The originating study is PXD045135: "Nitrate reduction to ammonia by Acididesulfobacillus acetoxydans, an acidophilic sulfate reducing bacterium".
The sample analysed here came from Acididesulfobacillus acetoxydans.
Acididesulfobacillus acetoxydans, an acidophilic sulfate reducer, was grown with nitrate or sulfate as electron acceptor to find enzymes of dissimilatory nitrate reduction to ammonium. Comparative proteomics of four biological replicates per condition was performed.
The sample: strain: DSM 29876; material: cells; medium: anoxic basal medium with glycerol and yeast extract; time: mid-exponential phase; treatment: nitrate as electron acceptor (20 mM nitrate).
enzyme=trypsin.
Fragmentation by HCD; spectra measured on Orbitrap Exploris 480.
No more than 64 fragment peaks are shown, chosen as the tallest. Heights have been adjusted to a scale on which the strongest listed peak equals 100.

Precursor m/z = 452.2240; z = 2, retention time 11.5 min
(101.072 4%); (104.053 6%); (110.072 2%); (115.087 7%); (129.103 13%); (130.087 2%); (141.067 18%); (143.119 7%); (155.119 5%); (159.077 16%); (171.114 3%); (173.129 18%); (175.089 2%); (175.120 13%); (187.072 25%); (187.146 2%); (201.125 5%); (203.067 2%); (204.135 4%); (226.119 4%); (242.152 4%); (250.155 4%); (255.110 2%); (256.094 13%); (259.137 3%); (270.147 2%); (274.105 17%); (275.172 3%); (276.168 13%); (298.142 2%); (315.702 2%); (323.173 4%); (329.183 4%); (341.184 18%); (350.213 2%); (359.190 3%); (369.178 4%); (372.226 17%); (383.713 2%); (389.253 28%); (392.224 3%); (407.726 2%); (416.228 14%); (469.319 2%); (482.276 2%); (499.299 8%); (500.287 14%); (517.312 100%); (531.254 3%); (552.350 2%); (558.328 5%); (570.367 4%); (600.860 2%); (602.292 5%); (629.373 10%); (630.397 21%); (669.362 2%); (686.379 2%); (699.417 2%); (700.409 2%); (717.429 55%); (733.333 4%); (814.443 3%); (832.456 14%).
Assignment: GLMADPSGR [fairly confident, 90%]
Modified residues: none
Theoretical neutral mass: 902.4280 Da
Precursor mass error: +6.0 ppm
Share of listed intensity explained: 9%
Cleavages seen: 5 of 8
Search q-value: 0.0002
Taxon: Acididesulfobacillus acetoxydans
Fragment matches: 104.053 Imm-M, 143.119 a2, 171.114 b2, 175.120 y1, 416.228 y4, 531.254 y5, 602.292 y6, 733.333 y7
Further peaks fit a co-eluting peptide: ADSIQITR [z=2] - 187.072 b2, 274.105 b3, 276.168 y2, 389.253 y3, 517.312 y4, 630.397 y5, 717.429 y6, 832.456 y7